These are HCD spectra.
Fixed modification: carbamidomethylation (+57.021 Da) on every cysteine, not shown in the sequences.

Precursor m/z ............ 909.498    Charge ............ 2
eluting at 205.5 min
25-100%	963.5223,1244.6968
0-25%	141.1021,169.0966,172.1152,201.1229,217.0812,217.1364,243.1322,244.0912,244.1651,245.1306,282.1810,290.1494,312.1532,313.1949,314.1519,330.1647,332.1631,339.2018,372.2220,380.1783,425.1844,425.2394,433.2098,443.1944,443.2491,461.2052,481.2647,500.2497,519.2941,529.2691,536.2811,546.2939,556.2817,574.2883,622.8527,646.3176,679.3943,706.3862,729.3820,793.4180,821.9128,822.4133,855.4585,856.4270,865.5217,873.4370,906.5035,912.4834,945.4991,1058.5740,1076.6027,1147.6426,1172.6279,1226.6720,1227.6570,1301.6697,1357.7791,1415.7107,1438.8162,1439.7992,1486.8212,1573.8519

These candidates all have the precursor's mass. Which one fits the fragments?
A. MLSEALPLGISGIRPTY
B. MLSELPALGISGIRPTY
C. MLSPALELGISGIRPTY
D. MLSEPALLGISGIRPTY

B, namely MLSELPALGISGIRPTY. The matched b and y ions number 17 for A, 21 for B, 15 for C and 17 for D.

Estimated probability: 99%
Peak assignments: 141.1021 (PA-CO internal), 169.0966 (PA internal), 201.1229 (LS internal), 217.0812 (SE internal), 217.1364 (a2), 243.1322 (EL internal), 245.1306 (b2), 282.1810 (LPA internal), 312.1532 (LSE-H2O internal), 314.1519 (b3-H2O), 330.1647 (LSE internal), 332.1631 (b3), 339.2018 (PALG internal), 380.1783 (y3), 433.2098 (a4), 443.1944 (b4-H2O), 443.2491 (LSEL internal), 461.2052 (b4), 536.2811 (y4), 546.2939 (a5), 556.2817 (b5-H2O), 574.2883 (b5), 622.8527 (y12++), 679.3943 (y13++), 706.3862 (y6), 793.4180 (y7), 855.4585 (b8), 906.5035 (y8), 912.4834 (b9), 963.5223 (y9), 1076.6027 (y10), 1147.6426 (y11), 1244.6968 (y12), 1357.7791 (y13), 1438.8162 (b14), 1486.8212 (y14), 1573.8519 (y15)
Probable second peptide in the scan: AAFLNENLPESIFGAPK (2+, m/z 909.47): 244.1651 (y2), 290.1494 (b3), 372.2220 (y4), 519.2941 (y5), 646.3176 (b6), 945.4991 (y9), 1172.6279 (y11), 1301.6697 (y12), 1415.7107 (y13)